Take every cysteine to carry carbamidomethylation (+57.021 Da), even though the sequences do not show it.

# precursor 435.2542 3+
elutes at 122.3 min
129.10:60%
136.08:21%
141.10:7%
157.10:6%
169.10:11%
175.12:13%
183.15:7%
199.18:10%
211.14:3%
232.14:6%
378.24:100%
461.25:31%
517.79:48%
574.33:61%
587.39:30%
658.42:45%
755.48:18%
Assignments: y1 175.12, y2 232.14, y7^2+ 461.25, y8^2+ 517.79, y9^2+ 574.33, b2 157.10, a2 129.10, Imm-Y 136.08
Potential peptides:
* GVLLYLRQEGR, probability 0.99
Error: -0.0 ppm; Bonds covered: 5 of 10; From protein: GTP cyclohydrolase-2 (ribA, Q88QH1); Organism: Pseudomonas putida; Stretches of unproven order: G1-V2, Y5-E9

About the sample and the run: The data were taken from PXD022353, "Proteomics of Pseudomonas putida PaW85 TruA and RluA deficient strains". Species sampled: Pseudomonas putida KT2440. The sample: strain: PaW85 (KT2440 isogenic); material: whole cells; genotype: truA deletion; medium: M9 glucose + casamino acids; time: mid-log phase. Peptides were produced with trypsin as the protease. The measurements were made on LTQ Orbitrap XL.